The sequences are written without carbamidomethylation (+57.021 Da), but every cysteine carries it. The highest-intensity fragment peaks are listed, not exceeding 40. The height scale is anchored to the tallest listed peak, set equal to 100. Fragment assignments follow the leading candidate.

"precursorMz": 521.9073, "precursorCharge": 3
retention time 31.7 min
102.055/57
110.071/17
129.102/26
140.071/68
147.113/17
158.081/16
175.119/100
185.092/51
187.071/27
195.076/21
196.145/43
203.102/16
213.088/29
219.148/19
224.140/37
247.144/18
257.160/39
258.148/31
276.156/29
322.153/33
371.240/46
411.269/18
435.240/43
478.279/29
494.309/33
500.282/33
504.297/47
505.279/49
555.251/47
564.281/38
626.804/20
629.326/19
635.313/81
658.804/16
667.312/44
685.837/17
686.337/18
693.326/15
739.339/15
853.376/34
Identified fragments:
102.055: a1
175.119: y1
203.102: a2
213.088: b2-H2O
322.153: y2
371.240: y3-CH4SO
435.240: y3
500.282: y4-CH4SO
555.251: b5-H2O
564.281: y4
629.326: y5-CH4SO
635.313: y11-CH4SO++
658.804: y11-NH3++
667.312: y11++
693.326: y5
739.339: b7-H2O
853.376: b8-H2O
Ranked matches:
  ETGERPSNEEIM(ox)R, high, 99%
Modified residues: oxidation on M12
Theoretical neutral mass: 1562.6995 Da
Error: +0.4 ppm
Matched intensity: 49%
Bonds covered: 6 of 12
Protein: Mitochondrial proton/calcium exchanger protein (Letm1, Q9Z2I0)
Observed mass: 1562.700 Da

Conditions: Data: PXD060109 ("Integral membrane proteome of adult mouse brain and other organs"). The sample is from Mus musculus. Recorded for this sample: genotype: wild type; material: kidney; extract: integral membrane fraction (carbonate-extracted); time: adult. Digestion: trypsin.